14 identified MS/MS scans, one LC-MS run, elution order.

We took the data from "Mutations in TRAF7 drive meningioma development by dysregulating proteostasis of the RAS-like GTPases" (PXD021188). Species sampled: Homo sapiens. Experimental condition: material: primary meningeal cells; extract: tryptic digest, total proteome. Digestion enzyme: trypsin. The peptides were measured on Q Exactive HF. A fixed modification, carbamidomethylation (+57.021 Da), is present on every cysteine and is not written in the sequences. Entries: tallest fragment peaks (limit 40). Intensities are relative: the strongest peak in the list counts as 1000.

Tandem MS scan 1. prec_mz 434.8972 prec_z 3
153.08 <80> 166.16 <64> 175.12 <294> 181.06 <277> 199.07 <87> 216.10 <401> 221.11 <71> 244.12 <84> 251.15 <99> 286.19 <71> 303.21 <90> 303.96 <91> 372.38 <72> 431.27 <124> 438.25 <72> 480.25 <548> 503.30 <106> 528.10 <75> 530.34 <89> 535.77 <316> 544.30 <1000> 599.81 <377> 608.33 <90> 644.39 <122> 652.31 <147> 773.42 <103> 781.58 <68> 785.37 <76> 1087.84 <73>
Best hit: SQGLREEAERK
Posterior probability: 90%
What each peak is: 199.07 [b2-NH3]; 216.10 [b2]; 286.19 [y2-NH3]; 303.21 [y2]; 503.30 [y4]; 544.30 [y9^2]; 599.81 [y10-NH3^2]; 608.33 [y10^2]

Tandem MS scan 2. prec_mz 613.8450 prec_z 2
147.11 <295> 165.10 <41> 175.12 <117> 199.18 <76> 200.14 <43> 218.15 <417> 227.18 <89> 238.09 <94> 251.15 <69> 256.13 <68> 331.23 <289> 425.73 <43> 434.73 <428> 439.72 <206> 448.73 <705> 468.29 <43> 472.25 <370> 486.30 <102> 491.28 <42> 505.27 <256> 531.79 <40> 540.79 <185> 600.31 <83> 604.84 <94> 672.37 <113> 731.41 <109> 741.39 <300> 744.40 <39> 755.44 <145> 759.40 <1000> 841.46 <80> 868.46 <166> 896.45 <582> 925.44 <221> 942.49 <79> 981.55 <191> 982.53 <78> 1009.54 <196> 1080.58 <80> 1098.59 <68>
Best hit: RTVDLSSHLAK
Posterior probability: 99%
What each peak is: 147.11 [y1]; 200.14 [y2-H2O]; 218.15 [y2]; 251.15 [internal HL]; 331.23 [y3]; 439.72 [b8-H2O^2]; 448.73 [b8^2]; 468.29 [y4]; 472.25 [b4]; 505.27 [b9^2]; 531.79 [b10-H2O^2]; 540.79 [b10^2]; 604.84 [parent-H2O^2]; 672.37 [b6]; 731.41 [a7]; 741.39 [b7-H2O]; 755.44 [y7]; 759.40 [b7]; 868.46 [a8]; 896.45 [b8]; 981.55 [a9]; 1009.54 [b9]; 1080.58 [b10]

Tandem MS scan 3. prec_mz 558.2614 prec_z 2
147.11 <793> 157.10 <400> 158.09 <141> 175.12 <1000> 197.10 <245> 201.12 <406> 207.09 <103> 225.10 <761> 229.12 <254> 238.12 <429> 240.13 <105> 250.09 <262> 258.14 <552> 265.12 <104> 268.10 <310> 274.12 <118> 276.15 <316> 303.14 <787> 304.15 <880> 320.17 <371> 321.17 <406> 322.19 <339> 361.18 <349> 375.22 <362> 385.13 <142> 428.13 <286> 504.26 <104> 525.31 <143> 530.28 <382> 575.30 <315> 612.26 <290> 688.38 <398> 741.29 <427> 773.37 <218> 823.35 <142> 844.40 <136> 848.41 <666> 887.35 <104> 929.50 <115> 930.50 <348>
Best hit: SSPADAPDIDK
Posterior probability: 90%
What each peak is: 147.11 [y1]; 375.22 [y3]; 741.29 [b8]; 773.37 [y7]; 844.40 [y8]

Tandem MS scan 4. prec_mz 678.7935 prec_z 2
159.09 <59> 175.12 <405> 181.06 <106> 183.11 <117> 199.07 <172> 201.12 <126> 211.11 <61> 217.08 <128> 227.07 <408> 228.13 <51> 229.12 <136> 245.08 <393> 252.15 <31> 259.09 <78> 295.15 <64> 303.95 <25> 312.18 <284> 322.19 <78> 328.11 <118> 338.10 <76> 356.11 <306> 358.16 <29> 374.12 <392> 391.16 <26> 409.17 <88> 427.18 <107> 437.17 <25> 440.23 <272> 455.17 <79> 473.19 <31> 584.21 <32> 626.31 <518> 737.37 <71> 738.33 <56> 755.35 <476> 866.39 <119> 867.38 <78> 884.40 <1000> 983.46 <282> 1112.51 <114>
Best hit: EDEVEEWQHR
Posterior probability: 99%
What each peak is: 159.09 [immonium W]; 175.12 [y1]; 201.12 [internal EV-CO]; 211.11 [internal EV-H2O]; 217.08 [a2]; 227.07 [b2-H2O]; 229.12 [internal EV]; 245.08 [b2]; 259.09 [internal EE]; 295.15 [y2-NH3]; 312.18 [y2]; 356.11 [b3-H2O]; 358.16 [internal EVE]; 374.12 [b3]; 440.23 [y3]; 455.17 [b4-H2O]; 473.19 [b4]; 584.21 [b5-H2O]; 626.31 [y4]; 738.33 [y5-NH3]; 755.35 [y5]; 866.39 [y6-H2O]; 867.38 [y6-NH3]; 884.40 [y6]; 983.46 [y7]; 1112.51 [y8]

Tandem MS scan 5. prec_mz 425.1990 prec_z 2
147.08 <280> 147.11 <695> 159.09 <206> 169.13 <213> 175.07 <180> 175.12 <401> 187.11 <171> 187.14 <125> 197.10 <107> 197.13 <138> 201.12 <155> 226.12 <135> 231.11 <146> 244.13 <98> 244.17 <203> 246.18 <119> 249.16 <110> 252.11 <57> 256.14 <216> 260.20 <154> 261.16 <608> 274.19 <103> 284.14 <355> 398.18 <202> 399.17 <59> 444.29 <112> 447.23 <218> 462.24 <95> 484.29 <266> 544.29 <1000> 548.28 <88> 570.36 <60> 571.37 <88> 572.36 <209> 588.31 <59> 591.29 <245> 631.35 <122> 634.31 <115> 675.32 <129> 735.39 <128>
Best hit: SSMPWNK
Posterior probability: 99%
What each peak is: 147.08 [a2]; 147.11 [y1]; 159.09 [immonium W]; 175.07 [b2]; 244.13 [y2-NH3]; 256.14 [internal PW-CO]; 261.16 [y2]; 284.14 [internal PW]; 398.18 [internal PWN]; 447.23 [y3]; 544.29 [y4]; 675.32 [y5]

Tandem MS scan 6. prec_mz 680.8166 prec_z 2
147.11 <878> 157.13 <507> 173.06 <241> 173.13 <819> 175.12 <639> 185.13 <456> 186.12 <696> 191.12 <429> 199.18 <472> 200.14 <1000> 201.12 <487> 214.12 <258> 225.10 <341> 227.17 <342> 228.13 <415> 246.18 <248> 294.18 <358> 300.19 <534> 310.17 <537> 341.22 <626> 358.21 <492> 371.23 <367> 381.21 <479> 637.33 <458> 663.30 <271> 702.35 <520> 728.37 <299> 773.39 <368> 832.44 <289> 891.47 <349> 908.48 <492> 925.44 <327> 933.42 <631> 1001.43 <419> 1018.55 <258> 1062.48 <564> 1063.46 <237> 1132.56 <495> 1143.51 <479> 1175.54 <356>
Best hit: TVENVEEYSYK
Posterior probability: 90%
What each peak is: 147.11 [y1]; 173.13 [a2]; 201.12 [b2]; 310.17 [y2]; 1143.51 [y9-NH3]

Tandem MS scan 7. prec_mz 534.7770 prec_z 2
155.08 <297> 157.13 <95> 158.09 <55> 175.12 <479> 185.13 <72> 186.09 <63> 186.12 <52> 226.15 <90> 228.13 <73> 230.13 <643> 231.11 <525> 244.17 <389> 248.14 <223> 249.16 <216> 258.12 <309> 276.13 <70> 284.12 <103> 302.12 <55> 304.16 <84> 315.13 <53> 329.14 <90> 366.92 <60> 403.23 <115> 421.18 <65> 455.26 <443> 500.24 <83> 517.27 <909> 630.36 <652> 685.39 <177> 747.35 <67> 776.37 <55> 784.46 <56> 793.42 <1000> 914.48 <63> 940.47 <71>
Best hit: QFYINVER
Posterior probability: 99%
What each peak is: 158.09 [y1-NH3]; 175.12 [y1]; 228.13 [internal IN]; 248.14 [a2]; 258.12 [b2-H2O]; 276.13 [b2]; 304.16 [y2]; 403.23 [y3]; 421.18 [b3-H2O]; 500.24 [y4-NH3]; 517.27 [y4]; 630.36 [y5]; 793.42 [y6]

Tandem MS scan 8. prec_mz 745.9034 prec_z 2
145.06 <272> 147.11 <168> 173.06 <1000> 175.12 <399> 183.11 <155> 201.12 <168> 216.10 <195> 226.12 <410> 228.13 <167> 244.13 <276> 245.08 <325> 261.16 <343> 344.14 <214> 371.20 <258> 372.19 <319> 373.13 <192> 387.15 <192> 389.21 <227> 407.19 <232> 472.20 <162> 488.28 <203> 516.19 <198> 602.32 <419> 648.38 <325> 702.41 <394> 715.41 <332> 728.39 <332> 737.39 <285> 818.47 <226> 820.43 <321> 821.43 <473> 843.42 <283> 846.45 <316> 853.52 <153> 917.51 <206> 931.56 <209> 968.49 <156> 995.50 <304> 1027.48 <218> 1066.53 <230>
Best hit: RISEIEDAAFLAR
Posterior probability: 90%
What each peak is: 175.12 [y1]; 648.38 [y6]; 728.39 [b6]; 737.39 [parent-NH3^2]; 843.42 [b7]

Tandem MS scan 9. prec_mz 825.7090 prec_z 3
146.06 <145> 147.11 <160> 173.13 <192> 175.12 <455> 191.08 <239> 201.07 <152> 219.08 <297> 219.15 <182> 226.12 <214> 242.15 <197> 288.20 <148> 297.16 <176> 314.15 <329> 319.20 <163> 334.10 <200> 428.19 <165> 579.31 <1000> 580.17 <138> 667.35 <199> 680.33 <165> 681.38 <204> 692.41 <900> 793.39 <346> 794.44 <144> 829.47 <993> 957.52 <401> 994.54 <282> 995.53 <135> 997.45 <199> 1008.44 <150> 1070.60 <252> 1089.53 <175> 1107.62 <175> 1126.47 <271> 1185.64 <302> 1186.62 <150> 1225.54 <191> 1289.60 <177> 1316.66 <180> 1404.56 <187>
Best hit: MSLQTDEDEHSIEMHLPYTAK
Posterior probability: 90%
What each peak is: 147.11 [y1]; 191.08 [a2]; 201.07 [b2-H2O]; 219.08 [b2]; 242.15 [internal LQ]; 314.15 [b3-H2O]; 319.20 [y3]; 579.31 [y5]; 692.41 [y6]; 829.47 [y7]; 997.45 [b17^2]; 1008.44 [y17^2]; 1089.53 [y9]
Likely interfering peptide: GEM[+15.9949]MDLQHGSLFLR (2+), giving 175.12 [y1]; 288.20 [y2]; 334.10 [b3]; 580.17 [b5]; 957.52 [y8]; 1070.60 [y9]; 1185.64 [y10]

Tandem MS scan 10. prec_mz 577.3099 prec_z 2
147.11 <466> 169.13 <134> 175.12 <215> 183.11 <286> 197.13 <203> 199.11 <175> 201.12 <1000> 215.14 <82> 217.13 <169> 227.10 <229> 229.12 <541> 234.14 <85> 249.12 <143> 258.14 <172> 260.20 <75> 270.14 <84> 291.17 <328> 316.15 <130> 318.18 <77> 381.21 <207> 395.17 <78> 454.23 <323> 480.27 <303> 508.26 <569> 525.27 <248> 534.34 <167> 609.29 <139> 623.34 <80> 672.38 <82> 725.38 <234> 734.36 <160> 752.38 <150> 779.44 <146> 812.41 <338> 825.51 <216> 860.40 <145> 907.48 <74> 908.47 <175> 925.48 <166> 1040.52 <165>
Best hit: LDLSSLAYSGK
Posterior probability: 98%
What each peak is: 147.11 [y1]; 201.12 [a2]; 229.12 [b2]; 291.17 [y3]; 316.15 [internal DLS]; 454.23 [y4]; 525.27 [y5]; 725.38 [y7]; 812.41 [y8]; 907.48 [y9-H2O]; 908.47 [y9-NH3]; 925.48 [y9]; 1040.52 [y10]

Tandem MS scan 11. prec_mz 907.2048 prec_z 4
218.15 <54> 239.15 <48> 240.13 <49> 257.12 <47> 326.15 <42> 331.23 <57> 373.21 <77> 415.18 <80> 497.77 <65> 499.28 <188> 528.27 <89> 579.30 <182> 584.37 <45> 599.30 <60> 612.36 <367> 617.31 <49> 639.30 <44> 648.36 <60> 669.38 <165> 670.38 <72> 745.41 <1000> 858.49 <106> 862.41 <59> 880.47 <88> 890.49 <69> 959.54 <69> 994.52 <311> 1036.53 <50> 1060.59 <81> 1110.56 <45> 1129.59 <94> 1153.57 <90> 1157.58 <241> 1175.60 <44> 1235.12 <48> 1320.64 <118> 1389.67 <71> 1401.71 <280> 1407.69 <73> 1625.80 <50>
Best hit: RGWVLGPNNYYSFASQQQKPEDTTIPSTELAK
Posterior probability: 99%
What each peak is: 218.15 [y2]; 257.12 [internal QQ]; 326.15 [internal PNN]; 331.23 [y3]; 373.21 [y7^2]; 497.77 [b9^2]; 499.28 [b4]; 528.27 [internal PSTEL]; 579.30 [b10^2]; 584.37 [a5]; 599.30 [internal PSTELA]; 612.36 [b5]; 648.36 [y6]; 669.38 [b6]; 745.41 [y7]; 858.49 [y8]; 880.47 [b8]; 959.54 [y9]; 994.52 [b9]; 1036.53 [y19^2]; 1060.59 [y10]; 1129.59 [a10]; 1153.57 [y21^2]; 1157.58 [b10]; 1175.60 [y11]; 1235.12 [y22^2]; 1320.64 [b11]; 1389.67 [b12-H2O]; 1401.71 [y13]; 1407.69 [b12]; 1625.80 [b14]

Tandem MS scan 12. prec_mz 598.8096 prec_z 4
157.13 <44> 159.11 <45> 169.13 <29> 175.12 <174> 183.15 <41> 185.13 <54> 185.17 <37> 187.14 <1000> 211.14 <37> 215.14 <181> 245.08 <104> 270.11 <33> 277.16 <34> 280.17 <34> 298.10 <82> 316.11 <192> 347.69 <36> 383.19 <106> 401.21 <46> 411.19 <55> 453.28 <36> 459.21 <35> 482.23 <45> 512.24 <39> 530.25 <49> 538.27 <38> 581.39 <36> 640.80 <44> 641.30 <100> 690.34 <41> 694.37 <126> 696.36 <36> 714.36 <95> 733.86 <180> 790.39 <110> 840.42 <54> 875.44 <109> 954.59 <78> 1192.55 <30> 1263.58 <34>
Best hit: TIEDAIAVLSVAEEAADRHPER
Posterior probability: 99%
What each peak is: 157.13 [internal AI-CO]; 175.12 [y1]; 185.13 [internal AI]; 187.14 [a2]; 215.14 [b2]; 245.08 [internal ED]; 298.10 [internal EDA-H2O]; 316.11 [internal EDA]; 347.69 [y5^2]; 401.21 [y3]; 459.21 [b4]; 512.24 [b5-H2O]; 530.25 [b5]; 538.27 [y4]; 640.80 [y11^2]; 690.34 [y12^2]; 694.37 [y5]; 696.36 [b7-H2O]; 714.36 [b7]; 733.86 [y13^2]; 790.39 [y14^2]; 875.44 [y16^2]; 1192.55 [y10-NH3]; 1263.58 [y11-NH3]

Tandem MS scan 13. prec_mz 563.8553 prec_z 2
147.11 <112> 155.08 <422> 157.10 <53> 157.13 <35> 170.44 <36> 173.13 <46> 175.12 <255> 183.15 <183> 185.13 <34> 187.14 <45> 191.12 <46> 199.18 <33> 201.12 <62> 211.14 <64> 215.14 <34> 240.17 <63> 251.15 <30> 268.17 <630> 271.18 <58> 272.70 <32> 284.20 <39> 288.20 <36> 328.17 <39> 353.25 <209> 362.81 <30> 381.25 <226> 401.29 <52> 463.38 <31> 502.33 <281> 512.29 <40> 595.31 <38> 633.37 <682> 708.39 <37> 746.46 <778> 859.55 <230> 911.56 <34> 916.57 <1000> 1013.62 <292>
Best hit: LPGLLMTIIR
Posterior probability: 99%
What each peak is: 155.08 [internal PG]; 175.12 [y1]; 183.15 [a2]; 187.14 [internal TI-CO]; 211.14 [b2]; 215.14 [internal TI]; 240.17 [a3]; 268.17 [b3]; 271.18 [y2-NH3]; 284.20 [internal GLL]; 288.20 [y2]; 353.25 [a4]; 381.25 [b4]; 401.29 [y3]; 502.33 [y4]; 512.29 [internal PGLLM]; 633.37 [y5]; 746.46 [y6]; 859.55 [y7]; 916.57 [y8]; 1013.62 [y9]

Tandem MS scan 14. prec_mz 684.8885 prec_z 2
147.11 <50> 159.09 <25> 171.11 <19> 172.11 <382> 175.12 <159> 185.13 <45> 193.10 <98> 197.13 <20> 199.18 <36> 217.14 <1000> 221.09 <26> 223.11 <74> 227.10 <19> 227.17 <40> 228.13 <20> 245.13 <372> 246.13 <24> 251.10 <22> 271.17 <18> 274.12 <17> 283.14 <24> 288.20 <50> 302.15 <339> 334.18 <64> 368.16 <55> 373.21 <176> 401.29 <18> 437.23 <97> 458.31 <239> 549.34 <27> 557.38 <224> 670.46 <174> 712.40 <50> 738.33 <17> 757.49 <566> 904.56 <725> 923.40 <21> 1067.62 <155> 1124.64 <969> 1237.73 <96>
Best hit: MLGYFSLVGLLR
Posterior probability: 99%
What each peak is: 171.11 [internal LG]; 175.12 [y1]; 193.10 [internal GY-CO]; 199.18 [internal LL-CO]; 217.14 [a2]; 221.09 [internal GY]; 227.17 [internal LL]; 245.13 [b2]; 271.17 [y2-NH3]; 288.20 [y2]; 302.15 [b3]; 334.18 [internal LGY]; 368.16 [internal GYF]; 401.29 [y3]; 458.31 [y4]; 557.38 [y5]; 670.46 [y6]; 757.49 [y7]; 904.56 [y8]; 1067.62 [y9]; 1124.64 [y10]; 1237.73 [y11]